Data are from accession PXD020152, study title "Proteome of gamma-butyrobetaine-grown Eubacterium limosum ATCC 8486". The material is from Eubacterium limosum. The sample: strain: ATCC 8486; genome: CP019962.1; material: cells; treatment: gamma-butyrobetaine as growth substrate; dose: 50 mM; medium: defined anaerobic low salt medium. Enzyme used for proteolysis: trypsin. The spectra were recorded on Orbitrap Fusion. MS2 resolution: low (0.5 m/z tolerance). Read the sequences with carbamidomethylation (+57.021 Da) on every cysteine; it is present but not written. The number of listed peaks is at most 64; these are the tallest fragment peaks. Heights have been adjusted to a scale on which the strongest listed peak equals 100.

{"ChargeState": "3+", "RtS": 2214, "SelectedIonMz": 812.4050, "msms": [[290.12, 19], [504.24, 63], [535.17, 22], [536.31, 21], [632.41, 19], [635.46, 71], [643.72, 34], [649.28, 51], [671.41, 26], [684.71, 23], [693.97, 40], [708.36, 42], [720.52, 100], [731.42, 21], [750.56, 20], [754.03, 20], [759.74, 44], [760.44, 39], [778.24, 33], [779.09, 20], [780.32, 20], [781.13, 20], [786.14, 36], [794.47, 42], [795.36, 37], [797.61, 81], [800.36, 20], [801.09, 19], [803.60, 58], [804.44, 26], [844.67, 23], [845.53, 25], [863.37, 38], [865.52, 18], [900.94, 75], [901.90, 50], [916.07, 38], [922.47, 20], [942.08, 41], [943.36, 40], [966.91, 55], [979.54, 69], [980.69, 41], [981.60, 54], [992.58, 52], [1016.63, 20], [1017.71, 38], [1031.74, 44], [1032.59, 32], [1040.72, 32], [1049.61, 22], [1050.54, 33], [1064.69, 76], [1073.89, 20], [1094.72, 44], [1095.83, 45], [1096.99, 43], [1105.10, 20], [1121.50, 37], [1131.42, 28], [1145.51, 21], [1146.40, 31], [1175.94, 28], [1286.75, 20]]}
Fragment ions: 290.12 (y2), 504.24 (y4), 635.46 (y5), 992.58 (y8), 1049.61 (y9), 671.41 (y11²⁺), 1040.72 (y18²⁺), 1105.10 (y19²⁺), 981.60 (b9), 1094.72 (b10), 693.97 (b12²⁺), 844.67 (b15²⁺), 900.94 (b16²⁺), 966.91 (b17²⁺), 1073.89 (b19²⁺), 1131.42 (b20²⁺), 731.42 (y6-NH3), 845.53 (y7-H2O), 1064.69 (b19-H2O²⁺)
ID: LIEPTEGQIIYEGEDIMTLDR - 0.99
Mods: none
Calculated mass: 2434.1938 Da
Precursor mass error: -0.2 ppm
Share of listed intensity explained: 32%
Backbone bonds with an ion: 11 of 20
Protein match: ABC transporter ATP-binding protein (B2M23_13695, A0A1H0VS15)
Taxon: Eubacterium limosum
Measured neutral mass: 2434.193 Da
Order taken from the database: P4-I9, Y11-E12, E14-D15, T18-L19